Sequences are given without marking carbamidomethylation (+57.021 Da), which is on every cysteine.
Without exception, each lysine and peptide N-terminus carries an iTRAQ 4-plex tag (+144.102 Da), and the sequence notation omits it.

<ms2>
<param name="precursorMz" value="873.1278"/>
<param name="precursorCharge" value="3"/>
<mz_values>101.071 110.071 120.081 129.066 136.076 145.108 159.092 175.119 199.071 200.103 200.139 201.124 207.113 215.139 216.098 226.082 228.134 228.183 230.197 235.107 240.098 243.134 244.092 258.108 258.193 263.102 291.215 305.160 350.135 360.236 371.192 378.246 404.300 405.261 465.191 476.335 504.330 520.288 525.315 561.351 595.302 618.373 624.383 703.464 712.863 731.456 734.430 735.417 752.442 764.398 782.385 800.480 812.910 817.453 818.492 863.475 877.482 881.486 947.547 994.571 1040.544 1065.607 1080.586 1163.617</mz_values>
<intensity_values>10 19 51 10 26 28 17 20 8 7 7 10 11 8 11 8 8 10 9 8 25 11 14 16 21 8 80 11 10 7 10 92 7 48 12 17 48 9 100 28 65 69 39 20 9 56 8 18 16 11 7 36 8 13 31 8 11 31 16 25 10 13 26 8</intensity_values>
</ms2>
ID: LFVGGLSFDTNEQALEQVFSK (near certain, 99%)
Mods: only the fixed ones; Formula: C114[13C]6H185N27[15N]2O36; Precursor error: -2.4 ppm; Taxon: Mus musculus; Stretches of unproven order: F8-D9, T10-Q13
Labelled peaks: 101.071: immonium Q, 120.081: immonium F, 145.108: intact tag, 200.103: int(QA), 200.139: int(QV-CO), 201.124: int(LS), 207.113: int(SF-CO), 215.139: int(LE-CO), 216.098: int(TN), 226.082: int(NE-H2O), 228.134: int(QV), 230.197: a1, 235.107: int(SF), 240.098: int(EQ-H2O), 243.134: int(LE), 244.092: int(NE), 258.108: int(EQ), 258.193: b1, 263.102: int(FD), 291.215: y1, 350.135: int(SFD), 360.236: y2-H2O, 371.192: int(LEQ), 378.246: y2, 405.261: b2, 476.335: a3, 504.330: b3, 525.315: y3, 561.351: b4, 618.373: b5, 624.383: y4, 703.464: a6, 731.456: b6, 734.430: y5-H2O, 735.417: y5-NH3, 752.442: y5, 800.480: b7-H2O, 818.492: b7, 863.475: y6-H2O, 881.486: y6, 947.547: b8-H2O, 994.571: y7, 1065.607: y8, 1080.586: b9, 1163.617: b10-H2O

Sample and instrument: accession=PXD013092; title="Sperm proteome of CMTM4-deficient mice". Biological source: Mus musculus. Sample conditions: material: sperm; itraq mix: Cmtm4 knockout and wild type. The digesting enzyme was trypsin. The peptides were measured on Q Exactive.